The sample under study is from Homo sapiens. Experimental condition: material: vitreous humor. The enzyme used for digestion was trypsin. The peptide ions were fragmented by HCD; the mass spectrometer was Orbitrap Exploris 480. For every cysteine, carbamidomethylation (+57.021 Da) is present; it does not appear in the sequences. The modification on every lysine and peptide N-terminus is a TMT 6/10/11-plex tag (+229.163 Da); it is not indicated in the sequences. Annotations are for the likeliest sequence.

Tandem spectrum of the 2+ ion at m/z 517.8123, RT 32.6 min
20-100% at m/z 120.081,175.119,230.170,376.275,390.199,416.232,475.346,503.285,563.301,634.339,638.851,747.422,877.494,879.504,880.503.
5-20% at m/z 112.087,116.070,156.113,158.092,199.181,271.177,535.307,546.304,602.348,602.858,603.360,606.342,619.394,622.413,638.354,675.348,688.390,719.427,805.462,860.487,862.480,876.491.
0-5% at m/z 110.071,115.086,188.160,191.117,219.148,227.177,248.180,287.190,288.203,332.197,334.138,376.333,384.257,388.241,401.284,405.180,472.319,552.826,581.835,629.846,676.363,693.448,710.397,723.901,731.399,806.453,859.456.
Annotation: 634.339 = b4, 175.119 = y1, 120.081 = immonium F, 747.422 = b5, 563.301 = b3, 230.170 = intact tag, 416.232 = b2, 606.342 = a4, 158.092 = y1-NH3, 719.427 = a5, 619.394 = y5, 271.177 = y2-NH3, 112.087 = immonium R-NH3, 535.307 = a3, 199.181 = internal LL-CO, 288.203 = y2, 388.241 = a2, 287.190 = b1, 384.257 = y3-NH3, 332.197 = internal FAL, 472.319 = y4, 731.399 = y6-NH3, 227.177 = internal LL, 401.284 = y3
Putative peptide: GEFALLR
How sure: high
Calculated mass: 1033.6123 Da; Mass error: -2.2 ppm; Bond coverage: 6 of 6; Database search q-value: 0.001; Source protein: Beta-1,4-glucuronyltransferase 1 (B4GAT1, O43505); Residues: 174-180; Measured neutral mass: 1033.610 Da; Specificity: one end was not made by the enzyme